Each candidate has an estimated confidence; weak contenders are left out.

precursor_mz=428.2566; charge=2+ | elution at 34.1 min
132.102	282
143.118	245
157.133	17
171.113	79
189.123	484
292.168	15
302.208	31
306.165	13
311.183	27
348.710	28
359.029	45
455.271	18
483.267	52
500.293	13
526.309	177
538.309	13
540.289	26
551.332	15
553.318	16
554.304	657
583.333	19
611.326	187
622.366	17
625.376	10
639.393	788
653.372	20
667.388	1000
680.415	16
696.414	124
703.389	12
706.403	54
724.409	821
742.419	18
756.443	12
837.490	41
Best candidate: GPRTAALGL, probability 0.99
Elemental formula: C37H66N12O11 | Calculated monoisotopic mass: 854.4974 Da | Error: +1.5 ppm | Intensity explained: 85% | Bond coverage: 5 of 8 | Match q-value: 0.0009 | Species: Homo sapiens | Order not shown by the fragments: G1-R3, T4-A5
Peak assignments: y1 (132.102), y2-H2O (171.113), y2 (189.123), y3 (302.208), b3 (311.183), a5 (455.271), b5 (483.267), a6 (526.309), b6 (554.304), a7 (639.393), b7 (667.388), a8 (696.414), b8-H2O (706.403), b8 (724.409)

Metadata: In terms of species, the sample is from Homo sapiens. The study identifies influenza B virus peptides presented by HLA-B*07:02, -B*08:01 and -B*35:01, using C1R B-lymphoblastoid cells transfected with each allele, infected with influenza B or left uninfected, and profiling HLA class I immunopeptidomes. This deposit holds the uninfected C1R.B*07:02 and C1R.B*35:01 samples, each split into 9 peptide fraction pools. Sample details: strain: C1R.B*07:02; material: B-lymphoblastoid cells; genotype: transfected with HLA-B*07:02; treatment: uninfected; extract: HLA class I peptides immunopurified with W6/32 antibody; fraction: pool 6. Enzyme: none (no digestion step). MS instrument: Q Exactive.